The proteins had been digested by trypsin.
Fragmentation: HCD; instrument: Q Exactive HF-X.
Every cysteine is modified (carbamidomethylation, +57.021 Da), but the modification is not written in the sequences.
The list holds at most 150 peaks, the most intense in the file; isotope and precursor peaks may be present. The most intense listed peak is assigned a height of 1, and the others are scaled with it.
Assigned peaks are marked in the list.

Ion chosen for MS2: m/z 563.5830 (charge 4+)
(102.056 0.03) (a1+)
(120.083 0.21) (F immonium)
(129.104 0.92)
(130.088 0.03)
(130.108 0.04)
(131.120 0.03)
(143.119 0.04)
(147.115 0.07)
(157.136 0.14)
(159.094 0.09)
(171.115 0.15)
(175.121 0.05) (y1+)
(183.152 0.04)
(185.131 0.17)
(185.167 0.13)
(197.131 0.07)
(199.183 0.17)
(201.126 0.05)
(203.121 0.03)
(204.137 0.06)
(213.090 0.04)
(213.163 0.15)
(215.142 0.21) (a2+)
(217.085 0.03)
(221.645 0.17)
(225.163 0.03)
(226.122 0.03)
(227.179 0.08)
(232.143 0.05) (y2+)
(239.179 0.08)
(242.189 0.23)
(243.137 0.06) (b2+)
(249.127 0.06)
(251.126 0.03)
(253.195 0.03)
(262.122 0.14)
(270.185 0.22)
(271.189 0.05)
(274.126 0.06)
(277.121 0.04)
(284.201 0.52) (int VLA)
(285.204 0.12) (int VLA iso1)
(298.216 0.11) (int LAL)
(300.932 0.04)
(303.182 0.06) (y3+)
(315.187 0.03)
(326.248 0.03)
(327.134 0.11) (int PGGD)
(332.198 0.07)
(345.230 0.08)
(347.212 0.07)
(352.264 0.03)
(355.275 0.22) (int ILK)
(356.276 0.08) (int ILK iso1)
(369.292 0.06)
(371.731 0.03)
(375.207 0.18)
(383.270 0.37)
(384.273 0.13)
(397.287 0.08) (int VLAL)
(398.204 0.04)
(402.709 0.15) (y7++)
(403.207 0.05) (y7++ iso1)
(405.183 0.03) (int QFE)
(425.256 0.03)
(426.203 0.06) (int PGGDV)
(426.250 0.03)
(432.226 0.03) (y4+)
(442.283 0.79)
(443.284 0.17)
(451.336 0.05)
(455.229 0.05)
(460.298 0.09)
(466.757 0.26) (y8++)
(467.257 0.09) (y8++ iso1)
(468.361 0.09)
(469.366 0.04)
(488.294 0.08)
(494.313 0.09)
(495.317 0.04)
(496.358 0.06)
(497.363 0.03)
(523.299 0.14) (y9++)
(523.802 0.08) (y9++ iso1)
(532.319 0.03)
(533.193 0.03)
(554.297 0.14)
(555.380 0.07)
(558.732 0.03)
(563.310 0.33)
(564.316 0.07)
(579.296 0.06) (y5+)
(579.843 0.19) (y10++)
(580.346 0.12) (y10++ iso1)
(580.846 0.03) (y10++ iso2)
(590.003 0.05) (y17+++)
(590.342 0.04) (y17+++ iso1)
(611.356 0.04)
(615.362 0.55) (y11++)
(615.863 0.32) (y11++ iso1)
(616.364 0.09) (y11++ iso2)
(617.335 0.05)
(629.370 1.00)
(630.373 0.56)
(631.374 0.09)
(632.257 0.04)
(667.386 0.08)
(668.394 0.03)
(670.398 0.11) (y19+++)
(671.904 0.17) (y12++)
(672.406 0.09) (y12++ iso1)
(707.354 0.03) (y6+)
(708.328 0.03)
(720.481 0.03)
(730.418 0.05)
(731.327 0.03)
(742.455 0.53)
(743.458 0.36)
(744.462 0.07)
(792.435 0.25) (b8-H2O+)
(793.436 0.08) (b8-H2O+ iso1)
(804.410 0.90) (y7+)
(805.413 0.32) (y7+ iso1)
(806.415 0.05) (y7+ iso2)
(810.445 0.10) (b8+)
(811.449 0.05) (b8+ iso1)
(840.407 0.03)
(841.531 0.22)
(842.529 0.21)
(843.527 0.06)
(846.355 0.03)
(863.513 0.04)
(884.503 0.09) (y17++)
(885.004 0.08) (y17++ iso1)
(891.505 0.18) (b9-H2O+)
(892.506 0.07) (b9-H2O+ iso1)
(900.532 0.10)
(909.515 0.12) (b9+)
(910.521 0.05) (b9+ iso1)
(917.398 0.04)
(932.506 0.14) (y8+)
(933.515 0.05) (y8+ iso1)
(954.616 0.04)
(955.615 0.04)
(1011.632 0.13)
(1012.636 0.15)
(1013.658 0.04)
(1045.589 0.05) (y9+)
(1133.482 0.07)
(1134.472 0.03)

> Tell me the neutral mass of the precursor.
Applying (m/z − 1.00728) × 4 yields 2250.303 Da.

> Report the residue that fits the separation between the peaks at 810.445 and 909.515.
The gap amounts to 99.070; the matching residue is valine (V) at residue mass 99.068.

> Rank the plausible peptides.
EILKPGGDVLALIKPQFEAGR
Reliability: 99%

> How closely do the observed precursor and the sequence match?
m/z calculated: 563.5757. Resulting error: +13.0 ppm.

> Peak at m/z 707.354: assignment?
The signal at m/z 707.354 corresponds to y6+, namely the last 6 residues (QFEAGR), charge 1+.

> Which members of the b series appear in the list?
b2, b8 and b9.

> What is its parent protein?
TlyA family RNA methyltransferase (CKN69_12610, A0A7Z8G4D0, Carnobacterium divergens), residues 169 to 189.